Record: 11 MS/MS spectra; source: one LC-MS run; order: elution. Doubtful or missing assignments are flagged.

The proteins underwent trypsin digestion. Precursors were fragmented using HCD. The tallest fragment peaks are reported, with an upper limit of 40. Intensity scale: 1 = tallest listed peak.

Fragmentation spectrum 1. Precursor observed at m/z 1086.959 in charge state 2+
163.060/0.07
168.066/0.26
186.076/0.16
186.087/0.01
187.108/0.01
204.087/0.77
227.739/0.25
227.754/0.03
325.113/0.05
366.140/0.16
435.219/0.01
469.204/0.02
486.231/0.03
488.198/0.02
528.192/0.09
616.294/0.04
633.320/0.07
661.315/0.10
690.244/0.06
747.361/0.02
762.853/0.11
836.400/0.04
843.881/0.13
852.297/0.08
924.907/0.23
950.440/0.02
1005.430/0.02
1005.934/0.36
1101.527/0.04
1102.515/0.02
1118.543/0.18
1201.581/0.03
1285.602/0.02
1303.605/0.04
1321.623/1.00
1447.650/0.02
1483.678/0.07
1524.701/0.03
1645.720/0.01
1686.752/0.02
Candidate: VSGQNPTSSN(HexNAc2Hex4)K, probability 0.90
Calculated mass: 2171.9064 Da; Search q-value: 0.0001; Measured neutral mass: 2171.903 Da
Fragment assignments:
163.060/0.07 = unassigned
168.066/0.26 = HexNAc-2H2O oxonium
186.076/0.16 = HexNAc-H2O oxonium
186.087/0.01 = int. GQ
187.108/0.01 = b2
204.087/0.77 = HexNAc oxonium
227.739/0.25 = unassigned
227.754/0.03 = unassigned
325.113/0.05 = unassigned
366.140/0.16 = HexHexNAc oxonium
435.219/0.01 = y4
469.204/0.02 = b5-NH3
486.231/0.03 = b5
488.198/0.02 = unassigned
528.192/0.09 = Hex2HexNAc oxonium
616.294/0.04 = y6-NH3
633.320/0.07 = y6
661.315/0.10 = Y1(2+)
690.244/0.06 = unassigned
747.361/0.02 = y7
762.853/0.11 = Y2(2+)
836.400/0.04 = unassigned
843.881/0.13 = Y3(2+)
852.297/0.08 = unassigned
924.907/0.23 = Y4(2+)
950.440/0.02 = unassigned
1005.430/0.02 = unassigned
1005.934/0.36 = Y5(2+)
1101.527/0.04 = unassigned
1102.515/0.02 = unassigned
1118.543/0.18 = Y0
1201.581/0.03 = unassigned
1285.602/0.02 = unassigned
1303.605/0.04 = unassigned
1321.623/1.00 = Y1
1447.650/0.02 = unassigned
1483.678/0.07 = unassigned
1524.701/0.03 = Y2
1645.720/0.01 = unassigned
1686.752/0.02 = Y3

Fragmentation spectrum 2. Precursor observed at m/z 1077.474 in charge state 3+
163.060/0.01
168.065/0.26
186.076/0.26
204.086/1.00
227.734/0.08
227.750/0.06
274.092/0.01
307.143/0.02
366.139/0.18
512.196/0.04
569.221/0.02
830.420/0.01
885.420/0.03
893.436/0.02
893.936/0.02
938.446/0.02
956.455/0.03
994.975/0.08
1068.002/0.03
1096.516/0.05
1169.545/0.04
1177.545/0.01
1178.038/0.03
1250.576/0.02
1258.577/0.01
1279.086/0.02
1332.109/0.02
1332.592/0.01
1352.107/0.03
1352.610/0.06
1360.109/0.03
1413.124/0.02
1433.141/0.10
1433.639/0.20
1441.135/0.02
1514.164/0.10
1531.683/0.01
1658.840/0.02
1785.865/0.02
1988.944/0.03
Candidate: LNQASFHSAPNVN(HexNAc4Hex3Fuc1)VC(cam)K, probability 0.90
Calculated mass: 3229.3967 Da; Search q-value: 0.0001; Measured neutral mass: 3229.400 Da
Fragment assignments:
163.060/0.01 = unassigned
168.065/0.26 = HexNAc-2H2O oxonium
186.076/0.26 = HexNAc-H2O oxonium
204.086/1.00 = HexNAc oxonium
227.734/0.08 = unassigned
227.750/0.06 = unassigned
274.092/0.01 = unassigned
307.143/0.02 = y2
366.139/0.18 = HexHexNAc oxonium
512.196/0.04 = HexHexNAcFuc oxonium
569.221/0.02 = unassigned
830.420/0.01 = y7
885.420/0.03 = b8
893.436/0.02 = Y0(2+)
893.936/0.02 = Y0(2+)+i
938.446/0.02 = b9-H2O
956.455/0.03 = b9
994.975/0.08 = Y1(2+)
1068.002/0.03 = Y1+Fuc(2+)
1096.516/0.05 = Y2(2+)
1169.545/0.04 = Y2+Fuc(2+)
1177.545/0.01 = Y3(2+)
1178.038/0.03 = Y3(2+)+i
1250.576/0.02 = unassigned
1258.577/0.01 = Y4(2+)
1279.086/0.02 = unassigned
1332.109/0.02 = unassigned
1332.592/0.01 = unassigned
1352.107/0.03 = unassigned
1352.610/0.06 = unassigned
1360.109/0.03 = unassigned
1413.124/0.02 = unassigned
1433.141/0.10 = unassigned
1433.639/0.20 = unassigned
1441.135/0.02 = unassigned
1514.164/0.10 = unassigned
1531.683/0.01 = unassigned
1658.840/0.02 = unassigned
1785.865/0.02 = Y0
1988.944/0.03 = Y1

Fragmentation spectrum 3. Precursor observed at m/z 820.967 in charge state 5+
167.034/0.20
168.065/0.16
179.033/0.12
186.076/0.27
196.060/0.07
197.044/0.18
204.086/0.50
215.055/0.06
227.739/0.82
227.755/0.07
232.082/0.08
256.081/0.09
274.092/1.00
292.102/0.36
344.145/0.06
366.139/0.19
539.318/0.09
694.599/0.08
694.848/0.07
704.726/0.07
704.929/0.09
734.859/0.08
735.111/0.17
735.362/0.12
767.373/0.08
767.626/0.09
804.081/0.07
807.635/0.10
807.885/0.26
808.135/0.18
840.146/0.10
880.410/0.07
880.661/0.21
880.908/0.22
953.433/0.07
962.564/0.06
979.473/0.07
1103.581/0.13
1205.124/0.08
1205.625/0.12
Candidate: none found
Measured neutral mass: 4099.799 Da

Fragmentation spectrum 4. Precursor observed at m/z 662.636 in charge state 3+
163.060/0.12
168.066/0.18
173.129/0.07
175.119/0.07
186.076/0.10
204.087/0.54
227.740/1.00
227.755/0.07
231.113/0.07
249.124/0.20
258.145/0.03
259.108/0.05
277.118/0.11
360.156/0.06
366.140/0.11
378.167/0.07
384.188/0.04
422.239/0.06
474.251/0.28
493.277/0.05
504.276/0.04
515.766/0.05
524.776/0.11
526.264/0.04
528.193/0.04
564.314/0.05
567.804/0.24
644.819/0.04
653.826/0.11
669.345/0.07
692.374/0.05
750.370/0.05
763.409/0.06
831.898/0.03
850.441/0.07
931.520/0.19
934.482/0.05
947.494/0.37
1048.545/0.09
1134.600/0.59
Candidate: SIN(HexNAc2Hex4)LTLDR, probability 0.90
Calculated mass: 1984.8835 Da; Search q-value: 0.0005; Measured neutral mass: 1984.886 Da
Fragment assignments:
163.060/0.12 = unassigned
168.066/0.18 = HexNAc-2H2O oxonium
173.129/0.07 = a2
175.119/0.07 = y1
186.076/0.10 = HexNAc-H2O oxonium
204.087/0.54 = HexNAc oxonium
227.740/1.00 = unassigned
227.755/0.07 = unassigned
231.113/0.07 = unassigned
249.124/0.20 = unassigned
258.145/0.03 = unassigned
259.108/0.05 = unassigned
277.118/0.11 = unassigned
360.156/0.06 = unassigned
366.140/0.11 = HexHexNAc oxonium
378.167/0.07 = unassigned
384.188/0.04 = unassigned
422.239/0.06 = unassigned
474.251/0.28 = unassigned
493.277/0.05 = unassigned
504.276/0.04 = y4
515.766/0.05 = unassigned
524.776/0.11 = unassigned
526.264/0.04 = unassigned
528.193/0.04 = Hex2HexNAc oxonium
564.314/0.05 = unassigned
567.804/0.24 = Y1(2+)
644.819/0.04 = unassigned
653.826/0.11 = unassigned
669.345/0.07 = Y2(2+)
692.374/0.05 = unassigned
750.370/0.05 = Y3(2+)
763.409/0.06 = unassigned
831.898/0.03 = unassigned
850.441/0.07 = unassigned
931.520/0.19 = Y0
934.482/0.05 = unassigned
947.494/0.37 = unassigned
1048.545/0.09 = unassigned
1134.600/0.59 = Y1

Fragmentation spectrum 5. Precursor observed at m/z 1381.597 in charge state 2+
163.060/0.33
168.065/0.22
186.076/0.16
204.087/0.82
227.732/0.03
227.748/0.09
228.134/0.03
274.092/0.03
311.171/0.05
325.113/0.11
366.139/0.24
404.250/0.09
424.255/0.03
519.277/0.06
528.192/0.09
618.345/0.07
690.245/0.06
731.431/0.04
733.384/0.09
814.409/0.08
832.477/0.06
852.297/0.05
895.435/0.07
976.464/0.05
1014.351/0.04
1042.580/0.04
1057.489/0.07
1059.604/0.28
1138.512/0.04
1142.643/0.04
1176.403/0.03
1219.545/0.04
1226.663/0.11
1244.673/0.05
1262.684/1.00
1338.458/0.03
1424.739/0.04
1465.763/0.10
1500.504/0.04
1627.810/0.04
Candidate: N(HexNAc2Hex8)LTIVDSGLK, probability 0.90
Calculated mass: 2761.1785 Da; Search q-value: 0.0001; Measured neutral mass: 2761.179 Da
Fragment assignments:
163.060/0.33 = unassigned
168.065/0.22 = HexNAc-2H2O oxonium
186.076/0.16 = HexNAc-H2O oxonium
204.087/0.82 = HexNAc oxonium
227.732/0.03 = unassigned
227.748/0.09 = unassigned
228.134/0.03 = b2
274.092/0.03 = unassigned
311.171/0.05 = b3-H2O
325.113/0.11 = unassigned
366.139/0.24 = HexHexNAc oxonium
404.250/0.09 = y4
424.255/0.03 = b4-H2O
519.277/0.06 = y5
528.192/0.09 = Hex2HexNAc oxonium
618.345/0.07 = y6
690.245/0.06 = unassigned
731.431/0.04 = y7
733.384/0.09 = Y2(2+)
814.409/0.08 = Y3(2+)
832.477/0.06 = y8
852.297/0.05 = unassigned
895.435/0.07 = Y4(2+)
976.464/0.05 = Y5(2+)
1014.351/0.04 = unassigned
1042.580/0.04 = unassigned
1057.489/0.07 = unassigned
1059.604/0.28 = Y0
1138.512/0.04 = unassigned
1142.643/0.04 = unassigned
1176.403/0.03 = unassigned
1219.545/0.04 = unassigned
1226.663/0.11 = unassigned
1244.673/0.05 = unassigned
1262.684/1.00 = Y1
1338.458/0.03 = unassigned
1424.739/0.04 = unassigned
1465.763/0.10 = Y2
1500.504/0.04 = unassigned
1627.810/0.04 = Y3

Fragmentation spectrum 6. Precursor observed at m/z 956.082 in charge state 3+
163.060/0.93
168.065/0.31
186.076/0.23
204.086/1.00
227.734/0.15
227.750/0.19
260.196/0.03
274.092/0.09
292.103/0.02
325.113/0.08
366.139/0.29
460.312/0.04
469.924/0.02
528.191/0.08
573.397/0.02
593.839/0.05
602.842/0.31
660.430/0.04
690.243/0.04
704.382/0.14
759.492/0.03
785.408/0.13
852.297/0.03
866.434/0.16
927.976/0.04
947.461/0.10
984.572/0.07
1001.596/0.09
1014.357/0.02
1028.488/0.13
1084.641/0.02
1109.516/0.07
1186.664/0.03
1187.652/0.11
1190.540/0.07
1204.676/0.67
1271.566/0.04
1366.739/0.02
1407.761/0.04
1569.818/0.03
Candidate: QNVSLSILK, glycosylated (about 1865 Da of glycan, composition uncertain), probability 0.90
Measured neutral mass: 2865.224 Da
Fragment assignments:
163.060/0.93 = unassigned
168.065/0.31 = HexNAc-2H2O oxonium
186.076/0.23 = HexNAc-H2O oxonium
204.086/1.00 = HexNAc oxonium
227.734/0.15 = unassigned
227.750/0.19 = unassigned
260.196/0.03 = y2
274.092/0.09 = unassigned
292.103/0.02 = unassigned
325.113/0.08 = unassigned
366.139/0.29 = HexHexNAc oxonium
460.312/0.04 = y4
469.924/0.02 = Y2(3+)
528.191/0.08 = Hex2HexNAc oxonium
573.397/0.02 = y5
593.839/0.05 = unassigned
602.842/0.31 = Y1(2+)
660.430/0.04 = y6
690.243/0.04 = unassigned
704.382/0.14 = Y2(2+)
759.492/0.03 = y7
785.408/0.13 = Y3(2+)
852.297/0.03 = unassigned
866.434/0.16 = Y4(2+)
927.976/0.04 = unassigned
947.461/0.10 = Y5(2+)
984.572/0.07 = unassigned
1001.596/0.09 = Y0
1014.357/0.02 = unassigned
1028.488/0.13 = unassigned
1084.641/0.02 = unassigned
1109.516/0.07 = unassigned
1186.664/0.03 = unassigned
1187.652/0.11 = unassigned
1190.540/0.07 = unassigned
1204.676/0.67 = Y1
1271.566/0.04 = unassigned
1366.739/0.02 = unassigned
1407.761/0.04 = Y2
1569.818/0.03 = Y3

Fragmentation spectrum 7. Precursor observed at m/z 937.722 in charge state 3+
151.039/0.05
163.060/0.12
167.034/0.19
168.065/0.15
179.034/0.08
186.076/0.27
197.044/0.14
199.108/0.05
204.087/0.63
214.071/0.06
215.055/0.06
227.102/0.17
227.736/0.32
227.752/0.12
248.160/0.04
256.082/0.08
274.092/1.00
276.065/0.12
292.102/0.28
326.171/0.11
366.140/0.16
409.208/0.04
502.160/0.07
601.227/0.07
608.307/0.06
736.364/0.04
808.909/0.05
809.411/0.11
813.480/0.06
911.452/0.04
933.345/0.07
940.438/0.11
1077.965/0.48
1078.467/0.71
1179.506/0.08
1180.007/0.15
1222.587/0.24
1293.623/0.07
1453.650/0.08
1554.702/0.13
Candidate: DC(cam)PEVTC(cam)APNQFQC(cam)SITK with O-linked sugar of composition HexNAc1Hex1NeuAc1 (+656.228 Da) (unlocalised), probability 0.90
Measured neutral mass: 2810.144 Da
Fragment assignments:
151.039/0.05 = unassigned
163.060/0.12 = unassigned
167.034/0.19 = unassigned
168.065/0.15 = HexNAc-2H2O oxonium
179.034/0.08 = unassigned
186.076/0.27 = HexNAc-H2O oxonium
197.044/0.14 = unassigned
199.108/0.05 = int. PE-CO
204.087/0.63 = HexNAc oxonium
214.071/0.06 = unassigned
215.055/0.06 = unassigned
227.102/0.17 = int. PE
227.736/0.32 = unassigned
227.752/0.12 = unassigned
248.160/0.04 = y2
256.082/0.08 = unassigned
274.092/1.00 = NeuAc-H2O oxonium
276.065/0.12 = b2
292.102/0.28 = NeuAc oxonium
326.171/0.11 = int. PEV
366.140/0.16 = HexHexNAc oxonium
409.208/0.04 = unassigned
502.160/0.07 = b4
601.227/0.07 = b5
608.307/0.06 = y5
736.364/0.04 = y6
808.909/0.05 = unassigned
809.411/0.11 = unassigned
813.480/0.06 = unassigned
911.452/0.04 = unassigned
933.345/0.07 = b8
940.438/0.11 = y16(2+)
1077.965/0.48 = Y0(2+)
1078.467/0.71 = Y0(2+)+i
1179.506/0.08 = Y1(2+)
1180.007/0.15 = Y1(2+)+i
1222.587/0.24 = y10
1293.623/0.07 = y11
1453.650/0.08 = y12
1554.702/0.13 = y13

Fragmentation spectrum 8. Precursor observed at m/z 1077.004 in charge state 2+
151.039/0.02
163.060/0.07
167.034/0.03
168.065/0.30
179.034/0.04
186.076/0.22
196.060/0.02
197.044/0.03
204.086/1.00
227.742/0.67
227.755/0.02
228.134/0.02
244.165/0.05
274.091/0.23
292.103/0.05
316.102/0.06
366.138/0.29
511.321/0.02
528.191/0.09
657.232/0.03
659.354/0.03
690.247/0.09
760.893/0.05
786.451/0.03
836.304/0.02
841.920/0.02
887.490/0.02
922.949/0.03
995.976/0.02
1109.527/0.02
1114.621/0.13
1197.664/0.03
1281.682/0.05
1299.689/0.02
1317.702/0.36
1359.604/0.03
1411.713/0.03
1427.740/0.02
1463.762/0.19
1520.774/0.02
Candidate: NLTFQGPLPK plus an N-glycan near 1038 Da; its composition is open, probability 0.90
Measured neutral mass: 2151.993 Da
Fragment assignments:
151.039/0.02 = unassigned
163.060/0.07 = unassigned
167.034/0.03 = unassigned
168.065/0.30 = HexNAc-2H2O oxonium
179.034/0.04 = unassigned
186.076/0.22 = HexNAc-H2O oxonium
196.060/0.02 = unassigned
197.044/0.03 = unassigned
204.086/1.00 = HexNAc oxonium
227.742/0.67 = unassigned
227.755/0.02 = unassigned
228.134/0.02 = b2
244.165/0.05 = y2
274.091/0.23 = unassigned
292.103/0.05 = unassigned
316.102/0.06 = unassigned
366.138/0.29 = HexHexNAc oxonium
511.321/0.02 = y5
528.191/0.09 = Hex2HexNAc oxonium
657.232/0.03 = unassigned
659.354/0.03 = Y1(2+)
690.247/0.09 = unassigned
760.893/0.05 = Y2(2+)
786.451/0.03 = y7
836.304/0.02 = unassigned
841.920/0.02 = Y3(2+)
887.490/0.02 = y8
922.949/0.03 = Y4(2+)
995.976/0.02 = unassigned
1109.527/0.02 = unassigned
1114.621/0.13 = Y0
1197.664/0.03 = unassigned
1281.682/0.05 = unassigned
1299.689/0.02 = unassigned
1317.702/0.36 = Y1
1359.604/0.03 = unassigned
1411.713/0.03 = unassigned
1427.740/0.02 = unassigned
1463.762/0.19 = Y1+Fuc
1520.774/0.02 = Y2

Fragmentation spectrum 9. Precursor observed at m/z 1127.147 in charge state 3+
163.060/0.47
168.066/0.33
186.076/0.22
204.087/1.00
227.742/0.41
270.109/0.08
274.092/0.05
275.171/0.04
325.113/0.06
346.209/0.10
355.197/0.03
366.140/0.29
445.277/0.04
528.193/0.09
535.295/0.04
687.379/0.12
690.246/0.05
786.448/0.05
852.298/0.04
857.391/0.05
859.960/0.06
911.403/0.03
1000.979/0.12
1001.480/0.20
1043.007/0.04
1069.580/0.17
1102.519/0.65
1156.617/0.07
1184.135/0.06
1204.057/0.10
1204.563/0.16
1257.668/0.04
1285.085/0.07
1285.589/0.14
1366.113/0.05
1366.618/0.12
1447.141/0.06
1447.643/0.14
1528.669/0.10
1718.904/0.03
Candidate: GPDLSNC(cam)TSPWVNQVAQK plus an N-glycan near 1378 Da; its composition is open, probability 0.90
Measured neutral mass: 3378.419 Da
Fragment assignments:
163.060/0.47 = unassigned
168.066/0.33 = HexNAc-2H2O oxonium
186.076/0.22 = HexNAc-H2O oxonium
204.087/1.00 = HexNAc oxonium
227.742/0.41 = unassigned
270.109/0.08 = b3
274.092/0.05 = unassigned
275.171/0.04 = y2
325.113/0.06 = unassigned
346.209/0.10 = y3
355.197/0.03 = unassigned
366.140/0.29 = HexHexNAc oxonium
445.277/0.04 = y4
528.193/0.09 = Hex2HexNAc oxonium
535.295/0.04 = y9(2+)
687.379/0.12 = y6
690.246/0.05 = unassigned
786.448/0.05 = y7
852.298/0.04 = unassigned
857.391/0.05 = unassigned
859.960/0.06 = unassigned
911.403/0.03 = unassigned
1000.979/0.12 = Y0(2+)
1001.480/0.20 = Y0(2+)+i
1043.007/0.04 = unassigned
1069.580/0.17 = y9
1102.519/0.65 = Y1(2+)
1156.617/0.07 = y10
1184.135/0.06 = unassigned
1204.057/0.10 = Y2(2+)
1204.563/0.16 = Y2(2+)+i
1257.668/0.04 = y11
1285.085/0.07 = Y3(2+)
1285.589/0.14 = Y3(2+)+i
1366.113/0.05 = Y4(2+)
1366.618/0.12 = Y4(2+)+i
1447.141/0.06 = Y5(2+)
1447.643/0.14 = Y5(2+)+i
1528.669/0.10 = unassigned
1718.904/0.03 = unassigned

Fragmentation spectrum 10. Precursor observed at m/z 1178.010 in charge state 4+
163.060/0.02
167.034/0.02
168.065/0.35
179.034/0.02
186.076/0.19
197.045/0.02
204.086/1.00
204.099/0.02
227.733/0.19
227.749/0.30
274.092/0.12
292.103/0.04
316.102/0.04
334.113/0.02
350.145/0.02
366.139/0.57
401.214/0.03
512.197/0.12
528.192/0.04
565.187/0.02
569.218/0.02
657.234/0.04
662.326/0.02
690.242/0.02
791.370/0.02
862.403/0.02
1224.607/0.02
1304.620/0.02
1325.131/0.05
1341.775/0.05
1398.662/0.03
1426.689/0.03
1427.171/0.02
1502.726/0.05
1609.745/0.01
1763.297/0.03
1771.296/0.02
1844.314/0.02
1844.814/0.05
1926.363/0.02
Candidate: SDVLN(HexNAc5Hex5Fuc1NeuAc1)TSLNPTSQQVAEFNPER, probability 0.90
Calculated mass: 4707.9915 Da; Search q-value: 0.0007; Measured neutral mass: 4708.011 Da
Fragment assignments:
163.060/0.02 = unassigned
167.034/0.02 = unassigned
168.065/0.35 = HexNAc-2H2O oxonium
179.034/0.02 = unassigned
186.076/0.19 = HexNAc-H2O oxonium
197.045/0.02 = unassigned
204.086/1.00 = HexNAc oxonium
204.099/0.02 = unassigned
227.733/0.19 = unassigned
227.749/0.30 = unassigned
274.092/0.12 = NeuAc-H2O oxonium
292.103/0.04 = NeuAc oxonium
316.102/0.04 = unassigned
334.113/0.02 = unassigned
350.145/0.02 = unassigned
366.139/0.57 = HexHexNAc oxonium
401.214/0.03 = y3
512.197/0.12 = HexHexNAcFuc oxonium
528.192/0.04 = Hex2HexNAc oxonium
565.187/0.02 = unassigned
569.218/0.02 = unassigned
657.234/0.04 = HexHexNAcNeuAc oxonium
662.326/0.02 = y5
690.242/0.02 = unassigned
791.370/0.02 = y6
862.403/0.02 = y7
1224.607/0.02 = unassigned
1304.620/0.02 = y11
1325.131/0.05 = Y1(2+)
1341.775/0.05 = unassigned
1398.662/0.03 = unassigned
1426.689/0.03 = Y2(2+)
1427.171/0.02 = unassigned
1502.726/0.05 = y13
1609.745/0.01 = unassigned
1763.297/0.03 = unassigned
1771.296/0.02 = unassigned
1844.314/0.02 = unassigned
1844.814/0.05 = unassigned
1926.363/0.02 = unassigned

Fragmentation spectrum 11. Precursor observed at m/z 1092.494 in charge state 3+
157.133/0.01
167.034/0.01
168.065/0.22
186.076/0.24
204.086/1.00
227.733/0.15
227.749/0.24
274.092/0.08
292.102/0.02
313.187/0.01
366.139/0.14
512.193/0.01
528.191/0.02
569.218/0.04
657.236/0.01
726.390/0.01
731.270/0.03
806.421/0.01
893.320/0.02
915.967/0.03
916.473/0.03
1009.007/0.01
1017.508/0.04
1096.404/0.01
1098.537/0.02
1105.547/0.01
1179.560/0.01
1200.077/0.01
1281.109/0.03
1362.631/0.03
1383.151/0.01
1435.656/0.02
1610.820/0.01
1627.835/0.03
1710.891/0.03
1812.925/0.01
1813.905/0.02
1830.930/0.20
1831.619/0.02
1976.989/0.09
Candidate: not identified
Measured neutral mass: 3274.460 Da